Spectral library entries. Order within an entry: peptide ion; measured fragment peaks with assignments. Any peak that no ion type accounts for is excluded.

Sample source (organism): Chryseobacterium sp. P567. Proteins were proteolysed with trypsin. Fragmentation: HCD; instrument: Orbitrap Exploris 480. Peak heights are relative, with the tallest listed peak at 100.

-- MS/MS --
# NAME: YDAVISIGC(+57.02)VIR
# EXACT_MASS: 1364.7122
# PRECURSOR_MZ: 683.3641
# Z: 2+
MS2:
136.076   54 Imm-Y / 143.118   13 int. AV-CO / 171.113   6 int. AV / 173.128   3 int. IS-CO / 175.119   23 y1 / 185.165   5 int. VI-CO /
187.071   6 int. DA / 201.123   4 int. IS / 213.160   3 int. VI / 218.059   4 int. GC(+57.02) / 251.103   19 a2 / 258.144   3 int. SIG /
271.177   5 y2-NH3 / 279.097   100 b2 / 286.139   9 int. DAV / 288.203   4 y2 / 317.127   7 int. GC(+57.02)V / 322.140   3 a3 /
350.135   79 b3 / 387.272   3 y3 / 421.208   13 a4 / 430.211   3 int. IGC(+57.02)V / 449.204   7 b4 / 547.302   4 y4 /
604.323   36 y5 / 717.408   22 y6 / 787.413   3 y7-NH3 / 804.438   97 y7 / 899.512   3 y8-H2O / 900.500   3 y8-NH3 /
917.522   98 y8 / 1016.590   19 y9 / 1087.628   14 y10 / 1202.656   7 y11
Conf.: 0.99

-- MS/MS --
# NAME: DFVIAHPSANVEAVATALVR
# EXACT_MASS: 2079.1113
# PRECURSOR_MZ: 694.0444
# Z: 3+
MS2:
110.071   28 Imm-H / 120.081   23 Imm-F / 143.118   14 int. AV-CO / 155.081   4 int. AT-H2O / 158.092   5 y1-NH3 / 171.113   10 int. AV /
173.092   9 int. AT / 175.119   36 y1 / 181.108   5 int. AH-CO / 201.087   5 int. EA / 209.103   7 int. AH / 229.118   7 int. VE /
235.107   84 a2 / 257.161   10 y2-NH3 / 263.102   56 b2 / 274.187   7 y2 / 286.176   5 int. TAL / 300.155   4 int. VEA /
322.187   11 int. IAH / 357.213   5 int. ATAL / 362.171   27 b3 / 370.172   9 int. PSAN / 370.245   6 y3-NH3 / 387.272   13 y3 /
421.255   5 int. VIAH / 458.308   23 y4 / 469.241   4 int. PSANV / 475.255   8 b4 / 526.761   5 b10^2 / 546.292   10 b5 /
559.356   56 y5 / 576.296   6 b11^2 / 612.383   8 y6-H2O / 630.393   100 y6 / 655.355   8 a6 / 683.351   27 b6 /
729.461   50 y7 / 800.497   61 y8 / 911.532   7 y9-H2O / 929.540   34 y9 / 938.472   9 b9 / 1024.517   7 a10 /
1052.515   57 b10 / 1151.583   17 b11 / 1280.626   10 b12 / 1351.661   10 b13 / 1397.774   12 y14
Conf.: 0.99

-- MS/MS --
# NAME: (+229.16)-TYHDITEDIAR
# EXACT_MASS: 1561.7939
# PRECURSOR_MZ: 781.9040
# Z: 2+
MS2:
110.071   8 Imm-H / 112.087   5 Imm-R-NH3 / 158.092   10 y1-NH3 / 175.119   70 y1 / 229.130   10 y2-NH3 / 230.170   45 tag ion /
246.156   9 y2 / 253.093   6 int. HD / 301.129   5 int. YH / 303.223   18 a1 / 331.218   45 b1 / 346.125   8 int. TED /
359.240   100 y3 / 416.156   4 int. YHD / 430.229   11 b5^2 / 457.241   5 y4-NH3 / 459.208   5 int. DITE / 466.286   13 a2 /
471.747   11 b6-H2O^2 / 474.266   22 y4 / 476.271   5 b2-H2O / 480.753   7 b6^2 / 494.281   32 b2 / 535.267   6 y9^2 /
545.274   10 b7^2 / 593.783   9 b8-H2O^2 / 602.788   73 b8^2 / 603.345   9 a3 / 631.339   19 b3 / 659.331   5 b9^2 /
704.356   17 y6 / 746.366   81 b4 / 772.898   21 precursor-H2O^2 / 817.440   72 y7 / 859.450   18 b5 / 915.435   5 y8-NH3 /
932.467   33 y8 / 960.497   7 b6 / 1069.526   34 y9 / 1089.541   11 b7 / 1186.555   5 b8-H2O / 1204.567   60 b8 /
1232.589   33 y10 / 1317.649   7 b9
Conf.: 0.99